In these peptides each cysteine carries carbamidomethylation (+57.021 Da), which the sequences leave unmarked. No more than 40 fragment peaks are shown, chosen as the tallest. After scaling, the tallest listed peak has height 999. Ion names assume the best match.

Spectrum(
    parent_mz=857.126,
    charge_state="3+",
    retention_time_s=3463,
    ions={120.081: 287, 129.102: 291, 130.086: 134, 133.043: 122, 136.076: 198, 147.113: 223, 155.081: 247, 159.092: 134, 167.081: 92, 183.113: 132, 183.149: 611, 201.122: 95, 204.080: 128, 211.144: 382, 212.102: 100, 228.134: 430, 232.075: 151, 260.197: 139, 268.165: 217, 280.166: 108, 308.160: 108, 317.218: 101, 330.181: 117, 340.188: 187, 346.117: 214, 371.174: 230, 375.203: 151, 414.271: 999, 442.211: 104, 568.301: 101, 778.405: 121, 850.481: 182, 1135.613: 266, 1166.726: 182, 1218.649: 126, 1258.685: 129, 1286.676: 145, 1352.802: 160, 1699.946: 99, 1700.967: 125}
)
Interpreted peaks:
mz,ion
147.113,y1
260.197,y2
317.218,y3
414.271,y4
1166.726,y11
1352.802,y12
1699.946,y15
850.481,y15^2+
201.122,b2
129.102,y1-18
130.086,y1-17
183.113,b2-18
268.165,int LPG
346.117,int CAN
371.174,int PLC
442.211,int PLCA
133.043,immonium C(cam)
136.076,immonium Y
159.092,immonium W
Candidate: LSNPLCANPSYWAAVRELLPGLK
Certainty: 90%
Formula: C117H185N31O32S
Calculated mass: 2568.3523 Da
Cleavages seen: 8 of 22
Residues the ladder does not order: L1-S2, N3-N8, P9-Y11, A13-L19

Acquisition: Conditions of this sample: run type: standard. Ions fragmented via HCD. These are synthetic peptides, not a digest.